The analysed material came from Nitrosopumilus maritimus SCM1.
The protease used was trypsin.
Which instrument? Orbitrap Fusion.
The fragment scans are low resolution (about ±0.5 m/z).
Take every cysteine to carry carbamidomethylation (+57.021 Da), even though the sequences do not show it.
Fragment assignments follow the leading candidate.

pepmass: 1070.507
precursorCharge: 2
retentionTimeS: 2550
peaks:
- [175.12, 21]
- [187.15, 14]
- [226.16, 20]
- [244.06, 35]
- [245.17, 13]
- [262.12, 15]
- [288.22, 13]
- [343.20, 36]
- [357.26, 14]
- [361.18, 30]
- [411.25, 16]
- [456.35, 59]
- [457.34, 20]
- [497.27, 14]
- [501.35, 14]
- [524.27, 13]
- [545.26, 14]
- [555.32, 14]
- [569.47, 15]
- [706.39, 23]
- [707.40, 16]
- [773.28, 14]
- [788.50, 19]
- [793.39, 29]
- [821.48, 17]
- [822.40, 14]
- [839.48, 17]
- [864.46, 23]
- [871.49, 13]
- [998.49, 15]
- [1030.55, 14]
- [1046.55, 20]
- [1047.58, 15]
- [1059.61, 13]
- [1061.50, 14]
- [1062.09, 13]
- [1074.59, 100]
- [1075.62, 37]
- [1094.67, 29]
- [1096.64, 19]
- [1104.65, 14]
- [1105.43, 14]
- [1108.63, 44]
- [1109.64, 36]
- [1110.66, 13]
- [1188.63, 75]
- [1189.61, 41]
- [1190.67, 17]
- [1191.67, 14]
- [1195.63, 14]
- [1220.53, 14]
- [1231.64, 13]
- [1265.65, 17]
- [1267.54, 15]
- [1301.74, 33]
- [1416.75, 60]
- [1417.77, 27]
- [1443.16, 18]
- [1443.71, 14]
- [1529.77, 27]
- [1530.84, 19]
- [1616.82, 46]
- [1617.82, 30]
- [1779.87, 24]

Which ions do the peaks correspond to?
175.12: y1; 244.06: b2-H2O; 262.12: b2; 343.20: b3-H2O; 361.18: b3; 524.27: b4; 706.39: y5 or b6-H2O; 793.39: y6; 821.48: b7-H2O; 839.48: b7; 864.46: y7; 1061.50: parent-H2O²⁺; 1074.59: y9; 1075.62: y9 M+1; 1188.63: y10; 1189.61: y10 M+1; 1301.74: y11; 1416.75: y12; 1417.77: y12 M+1; 1529.77: y13; 1530.84: y13 M+1; 1616.82: y14; 1617.82: y14 M+1; 1779.87: y15

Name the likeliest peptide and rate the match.
1) CTVYSLDINPIASELCER	99%

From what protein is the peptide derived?
tRNA (guanine(37)-N(1))-methyltransferase (Nmar_0294, A9A406), residues 144 to 161.

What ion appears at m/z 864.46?
The peak at m/z 864.46 is assigned to y7, which represents the last 7 residues (ASELCER), charge 1+.

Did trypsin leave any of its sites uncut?
The peptide contains none.